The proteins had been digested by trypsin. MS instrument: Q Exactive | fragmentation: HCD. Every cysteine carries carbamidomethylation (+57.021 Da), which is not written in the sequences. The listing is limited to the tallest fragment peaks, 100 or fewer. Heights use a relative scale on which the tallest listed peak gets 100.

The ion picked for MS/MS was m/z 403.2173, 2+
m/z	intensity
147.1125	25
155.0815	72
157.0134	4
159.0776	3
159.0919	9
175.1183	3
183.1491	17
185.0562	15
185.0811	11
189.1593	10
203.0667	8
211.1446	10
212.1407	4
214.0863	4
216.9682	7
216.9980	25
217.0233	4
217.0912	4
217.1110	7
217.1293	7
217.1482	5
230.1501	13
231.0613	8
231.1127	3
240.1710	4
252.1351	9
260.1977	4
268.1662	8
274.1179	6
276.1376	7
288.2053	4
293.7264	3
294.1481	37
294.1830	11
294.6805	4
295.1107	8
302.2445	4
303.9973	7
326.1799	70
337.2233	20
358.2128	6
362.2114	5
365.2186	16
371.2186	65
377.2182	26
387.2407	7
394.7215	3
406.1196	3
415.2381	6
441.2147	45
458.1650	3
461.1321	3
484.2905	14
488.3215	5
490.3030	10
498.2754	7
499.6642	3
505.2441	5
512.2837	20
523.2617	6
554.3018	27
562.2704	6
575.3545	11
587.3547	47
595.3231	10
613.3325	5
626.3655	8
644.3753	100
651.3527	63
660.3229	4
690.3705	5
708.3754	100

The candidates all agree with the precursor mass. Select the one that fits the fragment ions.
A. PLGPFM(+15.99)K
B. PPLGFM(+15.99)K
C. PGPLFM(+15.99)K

C. The b and y ion matches total 8 for A, 6 for B and 11 for C.

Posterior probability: 99%
Interpreted peaks: 147.1125 (y1 +K) | 294.1481 (y2 +M(+15.99)) | 441.2147 (y3 +F) | 554.3018 (y4 +L) | 651.3527 (y5 +P) | 326.1799 (y5 2+) | 708.3754 (y6 +G) | 155.0815 (b2 +PG) | 252.1351 (b3 +P) | 365.2186 (b4 +L) | 512.2837 (b5 +F) | 230.1501 (y2-CH4SO) | 276.1376 (y2-H2O) | 377.2182 (y3-CH4SO) | 490.3030 (y4-CH4SO) | 587.3547 (y5-CH4SO) | 294.1830 (y5-CH4SO 2+) | 644.3753 (y6-CH4SO) | 595.3231 (b6-CH4SO) | 337.2233 (a4) | 484.2905 (a5) | 371.2186 (parent-CH4SO 2+) | 183.1491 (internal PL-CO) | 211.1446 (internal PL) | 268.1662 (internal GPL) | 295.1107 (internal FM(+15.99)) | 358.2128 (internal PLF) | 505.2441 (internal PLFM(+15.99))